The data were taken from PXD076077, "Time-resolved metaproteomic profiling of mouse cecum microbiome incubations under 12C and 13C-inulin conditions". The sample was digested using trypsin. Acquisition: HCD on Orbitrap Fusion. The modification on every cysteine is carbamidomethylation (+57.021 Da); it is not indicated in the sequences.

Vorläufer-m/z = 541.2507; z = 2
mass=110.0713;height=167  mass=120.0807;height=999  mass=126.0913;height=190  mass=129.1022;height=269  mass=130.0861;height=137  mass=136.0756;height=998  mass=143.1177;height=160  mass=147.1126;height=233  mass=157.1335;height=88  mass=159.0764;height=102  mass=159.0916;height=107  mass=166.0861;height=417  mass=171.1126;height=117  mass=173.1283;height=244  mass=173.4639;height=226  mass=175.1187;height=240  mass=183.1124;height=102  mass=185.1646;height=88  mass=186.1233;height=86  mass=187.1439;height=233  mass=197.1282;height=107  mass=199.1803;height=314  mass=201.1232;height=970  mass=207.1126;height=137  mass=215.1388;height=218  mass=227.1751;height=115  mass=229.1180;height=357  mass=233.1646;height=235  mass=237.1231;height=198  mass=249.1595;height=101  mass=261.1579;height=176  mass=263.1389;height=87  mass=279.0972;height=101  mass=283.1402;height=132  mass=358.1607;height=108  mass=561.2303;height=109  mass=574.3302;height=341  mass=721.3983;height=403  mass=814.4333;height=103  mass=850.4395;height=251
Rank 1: LGNPGQYDAF
P(correct): 50%
Next best: something else [50%]
Measured neutral mass: 1080.487 Da
Fragment ions: 166.0861 [y1], 237.1231 [y2], 171.1126 [b2], 143.1177 [a2], 283.1402 [int. PGQ], 561.2303 [int. PGQYD], 120.0807 [imm F], 136.0756 [imm Y]